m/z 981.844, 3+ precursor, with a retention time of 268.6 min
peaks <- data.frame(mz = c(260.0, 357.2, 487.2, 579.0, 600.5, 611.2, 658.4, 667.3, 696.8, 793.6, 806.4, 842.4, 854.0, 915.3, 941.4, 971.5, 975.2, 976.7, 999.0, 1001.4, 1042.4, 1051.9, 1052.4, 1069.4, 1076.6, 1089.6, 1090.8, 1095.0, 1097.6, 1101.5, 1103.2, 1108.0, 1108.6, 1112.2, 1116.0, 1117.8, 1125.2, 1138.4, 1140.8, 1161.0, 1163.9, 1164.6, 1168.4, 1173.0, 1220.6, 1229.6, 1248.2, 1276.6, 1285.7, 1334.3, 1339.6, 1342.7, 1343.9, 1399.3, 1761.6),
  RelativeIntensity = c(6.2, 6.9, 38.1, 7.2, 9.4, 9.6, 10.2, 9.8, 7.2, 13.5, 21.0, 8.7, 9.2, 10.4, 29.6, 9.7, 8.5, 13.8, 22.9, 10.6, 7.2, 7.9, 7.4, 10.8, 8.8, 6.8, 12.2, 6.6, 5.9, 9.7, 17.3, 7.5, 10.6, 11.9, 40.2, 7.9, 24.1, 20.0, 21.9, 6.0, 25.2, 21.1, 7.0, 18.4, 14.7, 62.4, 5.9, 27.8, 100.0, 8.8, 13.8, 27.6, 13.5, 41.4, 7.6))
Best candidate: FDQVMHEFSVIPGVLEDASEIILNLK
Estimated probability: 90%
Could also be: -
Modifications: none
Formula: C134H211N31O41S
Explained intensity: 46%
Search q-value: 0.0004
From protein: DNA-directed RNA polymerase subunit alpha (rpoA, S7T9I8)
Species: Desulfococcus multivorans
Residues whose order the peaks leave open: F1-V10, P12-E16, D17-S19, E20-I21, L25-K26
Fragment matches: y4 at 487.2, y5 +I at 600.5, y7 +EI at 842.4, y15++ at 806.4, b10 at 1220.6, b10++ at 611.2, b11++ +I at 667.3, b16++ at 915.3, b19++ +DAS at 1051.9, b21++ +EI at 1173.0, b22++ +I at 1229.6, b23++ +L at 1285.7, b24++ +N at 1342.7, y10-H2O at 1097.6, b18-H2O++ at 999.0, b19-H2O++ at 1042.4, b20++ or y10 at 1116.0

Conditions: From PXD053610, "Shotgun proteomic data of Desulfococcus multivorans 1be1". Origin (species): Desulfococcus multivorans DSM 2059. Proteolysis was carried out with trypsin. What were the spectra measured on? Bruker Daltonics amaZon series. Fragment tolerance: 0.5 m/z.